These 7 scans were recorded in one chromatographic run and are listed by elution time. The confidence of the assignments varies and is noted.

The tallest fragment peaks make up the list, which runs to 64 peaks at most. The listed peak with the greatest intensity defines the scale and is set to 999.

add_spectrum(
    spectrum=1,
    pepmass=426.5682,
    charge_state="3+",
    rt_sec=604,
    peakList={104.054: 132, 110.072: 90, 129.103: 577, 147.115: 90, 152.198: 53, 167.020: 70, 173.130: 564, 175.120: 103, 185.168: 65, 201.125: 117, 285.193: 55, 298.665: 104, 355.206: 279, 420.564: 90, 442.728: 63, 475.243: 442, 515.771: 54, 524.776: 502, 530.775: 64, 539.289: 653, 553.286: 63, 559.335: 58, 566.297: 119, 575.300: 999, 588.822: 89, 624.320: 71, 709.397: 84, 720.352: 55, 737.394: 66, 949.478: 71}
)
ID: none found

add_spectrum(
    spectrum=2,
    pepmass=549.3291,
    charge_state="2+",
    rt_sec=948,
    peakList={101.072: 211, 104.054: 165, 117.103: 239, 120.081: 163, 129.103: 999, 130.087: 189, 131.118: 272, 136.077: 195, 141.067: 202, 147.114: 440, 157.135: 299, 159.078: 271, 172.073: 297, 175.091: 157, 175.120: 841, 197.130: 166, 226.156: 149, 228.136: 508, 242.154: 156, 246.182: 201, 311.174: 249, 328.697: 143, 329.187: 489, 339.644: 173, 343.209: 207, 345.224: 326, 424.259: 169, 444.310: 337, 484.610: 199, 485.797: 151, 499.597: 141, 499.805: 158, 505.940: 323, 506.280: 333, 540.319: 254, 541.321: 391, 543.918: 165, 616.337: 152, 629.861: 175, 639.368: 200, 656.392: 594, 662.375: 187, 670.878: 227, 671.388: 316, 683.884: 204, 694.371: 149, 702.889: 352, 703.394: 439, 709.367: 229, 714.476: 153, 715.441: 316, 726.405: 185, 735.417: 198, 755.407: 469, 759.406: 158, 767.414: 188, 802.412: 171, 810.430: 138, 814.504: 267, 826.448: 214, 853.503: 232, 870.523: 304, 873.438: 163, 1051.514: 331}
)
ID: VQTLPDLRR - moderate
Peak labels: immonium Q = 101.072 | y(1) = 175.120 | b(2) = 228.136 | b(3)-18 = 311.174 | y(5)^2+ = 328.697 | b(3) = 329.187 | b(4)-18 = 424.259 | y(3) = 444.310 | y(8)^2+ = 499.805 | precursor-18^2+ = 540.319 | y(4)-18 = 541.321 | y(5)-17 = 639.368 | y(5) = 656.392 | y(7)-17 = 853.503 | y(7) = 870.523

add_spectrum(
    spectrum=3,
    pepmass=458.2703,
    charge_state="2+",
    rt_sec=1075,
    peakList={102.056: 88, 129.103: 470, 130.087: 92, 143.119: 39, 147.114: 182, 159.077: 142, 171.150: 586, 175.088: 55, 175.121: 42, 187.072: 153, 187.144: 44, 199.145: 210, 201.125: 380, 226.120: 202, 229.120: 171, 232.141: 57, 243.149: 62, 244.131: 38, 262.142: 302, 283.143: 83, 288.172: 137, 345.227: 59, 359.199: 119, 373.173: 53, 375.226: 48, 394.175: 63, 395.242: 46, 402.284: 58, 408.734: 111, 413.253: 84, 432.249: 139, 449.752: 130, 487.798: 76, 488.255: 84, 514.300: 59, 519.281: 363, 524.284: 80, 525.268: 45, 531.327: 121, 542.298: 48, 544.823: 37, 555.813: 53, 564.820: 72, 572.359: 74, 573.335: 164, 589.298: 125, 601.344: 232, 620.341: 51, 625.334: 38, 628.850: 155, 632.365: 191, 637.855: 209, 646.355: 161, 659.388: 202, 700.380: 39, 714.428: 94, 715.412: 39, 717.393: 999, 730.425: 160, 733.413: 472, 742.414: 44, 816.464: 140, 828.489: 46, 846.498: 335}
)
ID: no peptide assigned
Part of the spectrum fits: VEGNKLTLSGIDK [z=3] - y(1) = 147.114 | b(2) = 229.120 | y(2) = 262.142 | y(3) = 375.226 | y(4) = 432.249 | y(5) = 519.281 | y(6) = 632.365 | y(7) = 733.413 | b(7) = 742.414 | y(8) = 846.498

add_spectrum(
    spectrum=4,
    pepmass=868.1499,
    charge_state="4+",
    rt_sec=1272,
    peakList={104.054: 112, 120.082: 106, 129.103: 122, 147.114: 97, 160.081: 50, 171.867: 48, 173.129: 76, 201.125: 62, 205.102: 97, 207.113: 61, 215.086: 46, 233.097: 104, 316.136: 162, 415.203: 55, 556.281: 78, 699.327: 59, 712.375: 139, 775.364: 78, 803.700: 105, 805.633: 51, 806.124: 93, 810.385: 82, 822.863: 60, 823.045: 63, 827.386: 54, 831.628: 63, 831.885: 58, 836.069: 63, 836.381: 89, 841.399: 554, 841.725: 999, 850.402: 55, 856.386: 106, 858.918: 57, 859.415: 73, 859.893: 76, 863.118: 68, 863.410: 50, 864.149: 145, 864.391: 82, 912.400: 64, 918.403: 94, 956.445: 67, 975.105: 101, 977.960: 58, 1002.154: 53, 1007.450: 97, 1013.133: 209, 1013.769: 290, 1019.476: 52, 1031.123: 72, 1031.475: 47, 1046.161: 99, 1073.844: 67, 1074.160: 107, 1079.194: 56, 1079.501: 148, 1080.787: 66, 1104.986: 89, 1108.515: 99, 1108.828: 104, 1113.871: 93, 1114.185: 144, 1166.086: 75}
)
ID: unassigned

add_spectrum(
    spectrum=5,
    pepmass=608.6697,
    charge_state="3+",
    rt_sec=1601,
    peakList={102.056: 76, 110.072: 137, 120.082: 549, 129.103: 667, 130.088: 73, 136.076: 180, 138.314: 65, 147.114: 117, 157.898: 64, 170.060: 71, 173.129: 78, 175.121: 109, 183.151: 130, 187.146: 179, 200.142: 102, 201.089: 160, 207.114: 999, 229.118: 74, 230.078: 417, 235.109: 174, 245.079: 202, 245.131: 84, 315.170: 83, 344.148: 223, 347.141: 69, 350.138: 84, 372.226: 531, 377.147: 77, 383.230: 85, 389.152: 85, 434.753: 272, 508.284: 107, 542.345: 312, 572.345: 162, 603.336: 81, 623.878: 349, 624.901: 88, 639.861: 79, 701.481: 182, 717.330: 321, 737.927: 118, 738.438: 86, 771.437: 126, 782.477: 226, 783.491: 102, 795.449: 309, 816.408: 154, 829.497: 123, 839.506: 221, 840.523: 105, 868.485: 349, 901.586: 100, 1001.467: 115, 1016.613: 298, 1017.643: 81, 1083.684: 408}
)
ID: SFDEVYPLLKEKVEK - moderate
Peak labels: immonium E = 102.056 | immonium F = 120.082 | y(1)-18 = 129.103 | y(1)-17 = 130.088 | immonium Y = 136.076 | y(1) = 147.114 | a(2) = 207.114 | b(2) = 235.109 | internal-DEV = 344.148 | b(3) = 350.138 | y(9)^2+ = 542.345 | y(10)^2+ = 623.878 | y(12)^2+ = 737.927 | y(13)^2+ = 795.449 | y(9) = 1083.684
Probable second peptide in the scan: DNFGPITVPAGK [z=2] - b(2) = 230.078 | y(4) = 372.226 | b(3) = 377.147 | y(6) = 572.345 | y(8) = 782.477 | y(9) = 839.506

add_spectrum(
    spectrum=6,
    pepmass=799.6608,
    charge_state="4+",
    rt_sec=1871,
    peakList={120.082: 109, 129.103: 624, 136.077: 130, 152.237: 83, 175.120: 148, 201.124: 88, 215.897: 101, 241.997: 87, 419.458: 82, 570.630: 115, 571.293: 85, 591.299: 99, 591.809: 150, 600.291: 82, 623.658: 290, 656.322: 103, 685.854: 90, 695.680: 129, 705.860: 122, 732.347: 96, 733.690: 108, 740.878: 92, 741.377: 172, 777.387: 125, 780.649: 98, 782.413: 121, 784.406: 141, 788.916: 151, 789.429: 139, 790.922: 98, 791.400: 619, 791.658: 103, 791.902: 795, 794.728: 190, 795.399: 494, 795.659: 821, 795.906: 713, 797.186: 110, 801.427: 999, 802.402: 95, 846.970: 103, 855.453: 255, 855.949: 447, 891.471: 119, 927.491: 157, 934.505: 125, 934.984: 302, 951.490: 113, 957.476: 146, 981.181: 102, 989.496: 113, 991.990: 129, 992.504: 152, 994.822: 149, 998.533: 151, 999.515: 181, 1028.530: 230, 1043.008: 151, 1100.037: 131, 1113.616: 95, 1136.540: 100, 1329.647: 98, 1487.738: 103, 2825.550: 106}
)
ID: no peptide assigned

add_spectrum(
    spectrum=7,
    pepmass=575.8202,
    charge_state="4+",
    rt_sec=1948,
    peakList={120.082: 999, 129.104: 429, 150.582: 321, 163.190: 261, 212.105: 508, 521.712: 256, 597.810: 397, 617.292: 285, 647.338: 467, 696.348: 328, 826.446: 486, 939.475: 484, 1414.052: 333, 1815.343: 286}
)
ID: RFSFSALVVVGDGKGSVGYGLGK - low
Peak labels: immonium F = 120.082 | y(1)-18 = 129.104 | y(13)^2+ = 597.810 | y(14)^2+ = 647.338 | b(6) = 696.348

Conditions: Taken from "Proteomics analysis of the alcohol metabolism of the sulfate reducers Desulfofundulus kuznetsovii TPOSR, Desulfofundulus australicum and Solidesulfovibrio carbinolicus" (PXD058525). Experimental condition: material: cells; genotype: wild type; treatment: electron donor: ethanol; dose: 20 mM; medium: sulfate basal medium with cobalt and vitamin B12; time: mid-exponential phase. Protease used: trypsin. Instrument used: Orbitrap Exploris 480. Fragmentation used: HCD.